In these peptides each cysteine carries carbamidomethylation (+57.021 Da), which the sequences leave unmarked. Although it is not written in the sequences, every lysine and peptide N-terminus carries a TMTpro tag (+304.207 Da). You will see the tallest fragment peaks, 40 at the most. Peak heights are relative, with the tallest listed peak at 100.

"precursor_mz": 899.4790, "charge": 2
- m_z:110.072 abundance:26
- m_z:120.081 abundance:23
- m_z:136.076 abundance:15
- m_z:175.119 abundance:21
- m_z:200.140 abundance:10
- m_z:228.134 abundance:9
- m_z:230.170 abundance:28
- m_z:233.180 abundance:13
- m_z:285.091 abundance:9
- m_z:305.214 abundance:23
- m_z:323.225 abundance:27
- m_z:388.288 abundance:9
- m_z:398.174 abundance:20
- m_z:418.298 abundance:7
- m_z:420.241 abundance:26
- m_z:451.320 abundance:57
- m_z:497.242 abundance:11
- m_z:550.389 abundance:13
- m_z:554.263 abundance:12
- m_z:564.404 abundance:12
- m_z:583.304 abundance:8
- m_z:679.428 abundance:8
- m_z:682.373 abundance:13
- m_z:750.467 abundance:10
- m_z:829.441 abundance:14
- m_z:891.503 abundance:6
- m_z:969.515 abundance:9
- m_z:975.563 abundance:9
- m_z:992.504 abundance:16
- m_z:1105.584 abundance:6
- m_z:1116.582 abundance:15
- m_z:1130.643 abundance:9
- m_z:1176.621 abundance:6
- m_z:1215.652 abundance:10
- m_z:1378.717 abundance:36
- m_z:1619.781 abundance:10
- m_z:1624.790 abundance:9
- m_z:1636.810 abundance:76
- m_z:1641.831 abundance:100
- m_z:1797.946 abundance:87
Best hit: DYVFYLAVANYR
Est. probability: 0.99
Monoisotopic mass: 1796.9422 Da
Precursor mass error: +0.7 ppm
Explained intensity: 40%
Source protein: Mitochondrial fission 1 protein (FIS1, A0A9F2R4C5)
Protein's organism: Python bivittatus
Annotation: 1797.946 is p; 1378.717 is y11; 420.241 is b1; 305.214 is tag ion; 120.081 is immonium F; 175.119 is y1; 992.504 is b5; 136.076 is immonium Y; 1116.582 is y9; 829.441 is b4; 682.373 is b3; 1215.652 is y10; 969.515 is y8; 583.304 is b2; 1105.584 is b6; 1176.621 is b7

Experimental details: The material is from Python bivittatus. Conditions of this sample: material: heart ventricle tissue; mixed: pooled feeding timepoints (TMT multiplex). The peptides come from proteins digested with trypsin. Spectra from Q Exactive HF-X. Charge deconvolution was applied to those fragments whose charge was readable.